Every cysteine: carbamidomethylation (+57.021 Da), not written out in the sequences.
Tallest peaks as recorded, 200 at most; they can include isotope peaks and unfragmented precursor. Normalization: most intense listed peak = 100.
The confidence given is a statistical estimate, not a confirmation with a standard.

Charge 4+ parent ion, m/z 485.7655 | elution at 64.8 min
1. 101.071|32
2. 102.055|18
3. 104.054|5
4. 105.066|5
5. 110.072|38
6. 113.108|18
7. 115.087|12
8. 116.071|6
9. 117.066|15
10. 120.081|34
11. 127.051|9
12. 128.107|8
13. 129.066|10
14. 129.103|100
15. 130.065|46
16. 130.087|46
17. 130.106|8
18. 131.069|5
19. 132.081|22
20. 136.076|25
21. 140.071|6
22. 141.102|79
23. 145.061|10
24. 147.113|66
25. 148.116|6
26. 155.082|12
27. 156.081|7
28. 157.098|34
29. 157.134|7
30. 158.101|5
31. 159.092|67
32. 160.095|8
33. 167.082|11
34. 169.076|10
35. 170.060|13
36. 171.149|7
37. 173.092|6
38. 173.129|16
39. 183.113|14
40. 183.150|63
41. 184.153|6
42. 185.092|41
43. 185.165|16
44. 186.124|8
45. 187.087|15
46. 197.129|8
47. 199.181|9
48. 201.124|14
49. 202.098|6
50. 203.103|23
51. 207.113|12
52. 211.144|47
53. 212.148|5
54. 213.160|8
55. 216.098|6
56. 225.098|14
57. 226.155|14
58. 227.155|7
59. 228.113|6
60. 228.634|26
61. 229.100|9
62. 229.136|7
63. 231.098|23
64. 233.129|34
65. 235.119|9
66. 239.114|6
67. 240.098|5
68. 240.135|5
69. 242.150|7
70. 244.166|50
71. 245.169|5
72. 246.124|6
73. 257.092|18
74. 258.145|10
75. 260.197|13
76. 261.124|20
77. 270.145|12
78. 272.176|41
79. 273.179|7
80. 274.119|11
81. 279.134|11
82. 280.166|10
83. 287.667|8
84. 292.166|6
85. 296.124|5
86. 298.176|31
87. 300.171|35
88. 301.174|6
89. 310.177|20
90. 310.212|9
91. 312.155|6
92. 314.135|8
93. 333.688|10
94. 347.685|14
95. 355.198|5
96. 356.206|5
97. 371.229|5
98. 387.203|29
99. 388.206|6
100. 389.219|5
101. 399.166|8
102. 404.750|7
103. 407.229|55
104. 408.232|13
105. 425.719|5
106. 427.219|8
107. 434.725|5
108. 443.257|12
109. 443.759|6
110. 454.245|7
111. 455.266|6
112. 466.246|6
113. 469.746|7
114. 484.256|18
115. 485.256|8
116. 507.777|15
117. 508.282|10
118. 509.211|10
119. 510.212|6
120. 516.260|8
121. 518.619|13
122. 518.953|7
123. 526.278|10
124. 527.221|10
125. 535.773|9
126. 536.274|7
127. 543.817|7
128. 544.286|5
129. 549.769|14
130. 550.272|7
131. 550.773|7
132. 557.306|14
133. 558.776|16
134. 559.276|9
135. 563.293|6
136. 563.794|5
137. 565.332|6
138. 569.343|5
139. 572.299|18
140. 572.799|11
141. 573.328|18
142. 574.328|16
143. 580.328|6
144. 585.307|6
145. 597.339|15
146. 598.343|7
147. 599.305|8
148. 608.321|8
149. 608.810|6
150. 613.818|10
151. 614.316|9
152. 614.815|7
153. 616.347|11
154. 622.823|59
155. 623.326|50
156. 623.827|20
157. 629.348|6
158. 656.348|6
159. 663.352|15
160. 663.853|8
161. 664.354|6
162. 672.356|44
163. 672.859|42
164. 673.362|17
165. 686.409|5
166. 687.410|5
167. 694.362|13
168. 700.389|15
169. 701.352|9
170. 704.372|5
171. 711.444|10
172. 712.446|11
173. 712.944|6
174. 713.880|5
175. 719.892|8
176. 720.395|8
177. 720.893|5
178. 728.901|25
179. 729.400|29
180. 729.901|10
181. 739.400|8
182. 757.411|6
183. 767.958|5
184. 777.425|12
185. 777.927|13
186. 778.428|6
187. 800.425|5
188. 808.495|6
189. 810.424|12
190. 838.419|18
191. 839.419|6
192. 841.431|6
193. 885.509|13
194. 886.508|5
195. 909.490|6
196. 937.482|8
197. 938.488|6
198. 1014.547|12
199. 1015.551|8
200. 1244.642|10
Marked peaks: 102.055 (immonium E) | 110.072 (immonium H) | 129.103 (y1-H2O) | 130.087 (y1-NH3) | 130.106 (y1-H2O M+1) | 136.076 (immonium Y) | 147.113 (y1) | 148.116 (y1 M+1) | 159.092 (immonium W) | 160.095 (immonium W M+1) | 272.176 (a2) | 273.179 (a2 M+1) | 280.166 (int(SPL-H2O)) | 292.166 (y2-H2O) | 298.176 (int(SPL)) | 300.171 (b2) | 301.174 (b2 M+1) | 310.177 (y2) | 310.212 (int(PLV)) | 387.203 (b3) | 388.206 (b3 M+1) | 389.219 (y3-H2O) | 407.229 (y3) | 408.232 (y3 M+1) | 443.257 (y7 2+) | 443.759 (y7 2+ M+1) | 466.246 (b4-H2O) | 484.256 (int(WSPL)) | 485.256 (int(WSPL) M+1) | 507.777 (y8 2+) | 508.282 (y8 2+ M+1) | 518.619 (y13 3+) | 518.953 (y13 3+ M+1) | 526.278 (y4-H2O) | 544.286 (y4) | 563.293 (y9-H2O 2+) | 563.794 (y9-H2O 2+ M+1) | 569.343 (a5) | 572.299 (y9 2+) | 572.799 (y9 2+ M+1) | 597.339 (b5) | 598.343 (b5 M+1) | 613.818 (y10-H2O 2+) | 614.316 (y10-H2O 2+ M+1) | 614.815 (y10-H2O 2+ M+2) | 622.823 (y10 2+) | 623.326 (y10 2+ M+1) | 623.827 (y10 2+ M+2) | 663.352 (y11-H2O 2+) | 663.853 (y11-H2O 2+ M+1) | 664.354 (y11-H2O 2+ M+2) | 672.356 (y11 2+) | 672.859 (y11 2+ M+1) | 673.362 (y11 2+ M+2) | 700.389 (y5) | 719.892 (y12-H2O 2+) | 720.395 (y12-H2O 2+ M+1) | 720.893 (y12-H2O 2+ M+2) | 728.901 (y12 2+) | 729.400 (y12 2+ M+1) | 729.901 (y12 2+ M+2) | 777.425 (y13 2+) | 777.927 (y13 2+ M+1) | 778.428 (y13 2+ M+2) | 885.509 (y7) | 886.508 (y7 M+1) | 1014.547 (y8) | 1015.551 (y8 M+1) | 1244.642 (y10)
Best match: IWSPLVTEEGKRHPYK [high]
Mods: none | Matched intensity: 45% | Backbone bonds with an ion: 13 of 15 | Taxon: Mus musculus | Measured neutral mass: 1939.033 Da

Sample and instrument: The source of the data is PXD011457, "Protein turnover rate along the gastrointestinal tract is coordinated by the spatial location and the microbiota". The analysed material came from Mus musculus. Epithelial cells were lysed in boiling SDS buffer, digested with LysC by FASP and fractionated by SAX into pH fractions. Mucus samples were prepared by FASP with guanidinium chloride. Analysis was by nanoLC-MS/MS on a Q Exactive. The sample: fraction: SAX fraction pH 11. Dissociation method: HCD.